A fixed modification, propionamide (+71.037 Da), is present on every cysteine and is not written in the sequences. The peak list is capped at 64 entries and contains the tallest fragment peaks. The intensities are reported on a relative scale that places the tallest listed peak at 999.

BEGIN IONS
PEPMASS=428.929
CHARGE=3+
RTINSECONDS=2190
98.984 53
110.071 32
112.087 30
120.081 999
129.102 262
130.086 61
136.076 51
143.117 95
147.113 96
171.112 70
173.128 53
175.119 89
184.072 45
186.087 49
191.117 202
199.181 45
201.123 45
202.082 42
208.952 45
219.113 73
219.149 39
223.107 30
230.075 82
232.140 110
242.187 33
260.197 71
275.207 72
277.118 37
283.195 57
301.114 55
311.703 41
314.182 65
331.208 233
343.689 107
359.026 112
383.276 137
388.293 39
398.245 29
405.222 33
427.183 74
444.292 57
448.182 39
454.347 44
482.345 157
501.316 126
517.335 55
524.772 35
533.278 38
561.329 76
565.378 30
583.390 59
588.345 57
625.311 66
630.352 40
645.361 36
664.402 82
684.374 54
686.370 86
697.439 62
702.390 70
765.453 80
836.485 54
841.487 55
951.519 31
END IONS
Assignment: RILVTGGSGLVGR (99%)
Monoisotopic mass: 1283.7674 Da; Matched intensity: 31%; Backbone bonds with an ion: 10 of 12; Protein match: GDP-L-fucose synthase (GFUS, A0A3Q1M2A1); Precursor neutral mass: 1283.765 Da; Residues whose order the peaks leave open: R1-L3
Labelled peaks: R-NH3 immonium (112.087) | y1 (175.119) | internal GGS-H2O (184.072) | internal GGS (202.082) | y2 (232.140) | b5-H2O 2+ (283.195) | b6-H2O 2+ (311.703) | y3-NH3 (314.182) | y3 (331.208) | b3 (383.276) | y4 (444.292) | a4 (454.347) | b4 (482.345) | y5 (501.316) | b5-H2O (565.378) | b5 (583.390) | y6 (588.345) | y7 (645.361) | y8-H2O (684.374) | b7 (697.439) | y8 (702.390) | b9 (841.487)

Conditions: The sample derives from Bos taurus. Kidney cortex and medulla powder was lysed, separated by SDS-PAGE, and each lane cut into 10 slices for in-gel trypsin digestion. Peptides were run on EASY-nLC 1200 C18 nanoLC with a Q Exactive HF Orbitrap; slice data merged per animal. Recorded for this sample: strain: German Holstein; material: kidney cortex and medulla; medium: total mixed ration, 15% crude protein. Proteins were cut into peptides with trypsin. Measured on Q Exactive HF.